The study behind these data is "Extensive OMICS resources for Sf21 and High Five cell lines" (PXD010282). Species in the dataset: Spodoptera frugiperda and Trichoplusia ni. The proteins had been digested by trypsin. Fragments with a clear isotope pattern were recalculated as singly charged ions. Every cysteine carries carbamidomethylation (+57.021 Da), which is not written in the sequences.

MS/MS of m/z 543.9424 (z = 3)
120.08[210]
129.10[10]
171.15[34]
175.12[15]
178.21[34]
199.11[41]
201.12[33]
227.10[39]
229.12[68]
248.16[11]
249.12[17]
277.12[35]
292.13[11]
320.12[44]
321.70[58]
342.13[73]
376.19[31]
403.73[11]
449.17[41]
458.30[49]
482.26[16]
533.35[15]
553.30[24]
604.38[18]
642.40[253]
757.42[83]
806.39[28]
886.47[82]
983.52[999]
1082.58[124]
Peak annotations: y(1)+ +R = 175.12, y(5)+ = 642.40, y(5)++ = 321.70, y(6)+ +D = 757.42, y(7)+ +E = 886.47, y(8)+ +P = 983.52, y(9)+ +V = 1082.58, b(3)+ +DGF = 320.12, b(4)+ +E = 449.17, a(3)+ = 292.13, internal PE-CO = 199.11, internal EV-CO = 201.12, internal PE = 227.10, internal EV = 229.12, internal FE-CO = 249.12, internal FE = 277.12, internal PED = 342.13, internal FEV = 376.19, F immonium = 120.08
Possible sequences:
1. DGFEVVPEDPELKR	99%
Formula: C72H112N18O25
Calculated monoisotopic mass: 1628.8046 Da
Bond coverage: 8 of 13
Taxon: Trichoplusia ni
Observed mass: 1628.805 Da
Residues whose order the peaks leave open: D1-F3, P10-K13